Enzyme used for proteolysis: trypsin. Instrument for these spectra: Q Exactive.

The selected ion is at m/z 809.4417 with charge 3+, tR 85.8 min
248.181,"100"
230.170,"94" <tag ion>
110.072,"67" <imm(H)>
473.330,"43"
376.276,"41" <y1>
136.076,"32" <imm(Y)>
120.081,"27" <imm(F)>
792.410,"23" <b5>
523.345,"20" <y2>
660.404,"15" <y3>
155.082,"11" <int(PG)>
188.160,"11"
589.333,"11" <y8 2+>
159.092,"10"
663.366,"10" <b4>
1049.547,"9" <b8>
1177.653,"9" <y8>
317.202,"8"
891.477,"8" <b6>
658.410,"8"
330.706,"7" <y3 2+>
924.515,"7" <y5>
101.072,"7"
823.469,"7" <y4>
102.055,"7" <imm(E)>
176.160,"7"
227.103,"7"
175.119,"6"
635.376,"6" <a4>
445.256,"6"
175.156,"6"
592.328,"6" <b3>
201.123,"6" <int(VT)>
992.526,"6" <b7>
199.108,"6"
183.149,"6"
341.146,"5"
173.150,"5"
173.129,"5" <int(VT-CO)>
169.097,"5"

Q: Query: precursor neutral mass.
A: 2425.303 Da, where the mass equals 3 times (m/z − 1.00728).

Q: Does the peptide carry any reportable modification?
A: Yes, as follows: a TMT 6/10/11-plex tag on the N-terminus and a TMT 6/10/11-plex tag on K18.

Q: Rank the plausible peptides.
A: (tmt)-NTFAEVTGLSPGVTYHFK(tmt)
ID confidence: 99%

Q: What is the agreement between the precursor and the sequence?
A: Computed m/z 809.4422, giving -0.6 ppm error.

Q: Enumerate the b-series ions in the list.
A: b3, b4, b5, b6, b7 and b8.